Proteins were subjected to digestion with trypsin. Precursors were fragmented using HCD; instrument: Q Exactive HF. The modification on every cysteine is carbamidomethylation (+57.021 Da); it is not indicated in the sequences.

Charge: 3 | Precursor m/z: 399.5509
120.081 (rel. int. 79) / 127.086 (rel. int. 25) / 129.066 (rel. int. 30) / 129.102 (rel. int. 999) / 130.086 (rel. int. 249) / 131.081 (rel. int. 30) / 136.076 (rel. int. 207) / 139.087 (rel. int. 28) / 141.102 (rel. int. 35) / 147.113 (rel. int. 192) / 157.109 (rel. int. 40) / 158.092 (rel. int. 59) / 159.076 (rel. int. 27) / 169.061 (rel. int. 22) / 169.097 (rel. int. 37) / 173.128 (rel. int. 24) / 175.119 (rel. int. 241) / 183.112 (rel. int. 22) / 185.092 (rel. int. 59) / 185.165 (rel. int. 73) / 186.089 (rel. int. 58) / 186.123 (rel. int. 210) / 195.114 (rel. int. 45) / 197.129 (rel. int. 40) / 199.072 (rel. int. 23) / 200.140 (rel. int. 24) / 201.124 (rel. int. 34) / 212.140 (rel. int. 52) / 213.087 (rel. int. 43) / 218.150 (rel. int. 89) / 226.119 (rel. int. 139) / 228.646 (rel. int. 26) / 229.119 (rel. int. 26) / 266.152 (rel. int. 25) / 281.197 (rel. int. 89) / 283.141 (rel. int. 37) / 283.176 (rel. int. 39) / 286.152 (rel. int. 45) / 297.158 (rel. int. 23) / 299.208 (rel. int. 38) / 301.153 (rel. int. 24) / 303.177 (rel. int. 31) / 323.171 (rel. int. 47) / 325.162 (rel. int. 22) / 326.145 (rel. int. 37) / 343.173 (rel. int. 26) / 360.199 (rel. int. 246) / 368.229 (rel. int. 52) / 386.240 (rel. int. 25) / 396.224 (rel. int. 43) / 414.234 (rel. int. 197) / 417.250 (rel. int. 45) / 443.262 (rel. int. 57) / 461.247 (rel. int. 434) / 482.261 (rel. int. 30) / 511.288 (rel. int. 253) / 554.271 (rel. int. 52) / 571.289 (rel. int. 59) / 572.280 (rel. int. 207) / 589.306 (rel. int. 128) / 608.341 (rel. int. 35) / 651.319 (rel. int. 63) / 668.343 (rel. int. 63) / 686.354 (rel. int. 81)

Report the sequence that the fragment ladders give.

The neutral mass of the precursor (m/z 399.5509, 3+) is 1195.631 Da.

y series from the C-terminal end, starting value H2O + H+ (19.018):
y1 175.119: +156.101 = R
y2 303.177: +128.058 = Q
y3 360.199: +57.022 = G
y4 461.247: +101.048 = T
y5 589.306: +128.059 = Q
y6 686.354: +97.048 = P
MH+ minus the last y ion: 510.28 = a gap (residues unknown)

The b ions, taken from the N-terminus, build up from a proton (1.007):
b2 186.123: +185.116 = tentatively G + K, order unknown
b3 299.208: +113.085 = L/I
b4 414.234: +115.026 = D
b5 511.288: +97.054 = P
b6 608.341: +97.053 = P

These steps get as far as (185.116 Da)LDPPQTGQR, leaving the gaps open. Any L could be I.

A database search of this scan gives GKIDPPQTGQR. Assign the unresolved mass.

Gap 185.116 -> GK (185.116)
Whole peptide: calculated 1195.631 Da, measured 1195.631.

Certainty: 99%
Annotation:
131.081 int TG-CO
141.102 b3-H2O(2+)
157.109 y1-H2O
158.092 y1-NH3
159.076 int TG
169.097 b2-NH3
175.119 y1
185.092 int DP-CO
186.089 int GQ
186.123 b2
195.114 int PP
201.124 int ID-CO
213.087 int DP
226.119 int PQ
229.119 int ID
281.197 b3-H2O
286.152 y2-NH3
299.208 b3
303.177 y2
323.171 int PPQ
343.173 y3-NH3
360.199 y3
386.240 a4
396.224 b4-H2O
414.234 b4
461.247 y4
511.288 b5
572.280 y5-NH3
589.306 y5
608.341 b6
668.343 y6-H2O
686.354 y6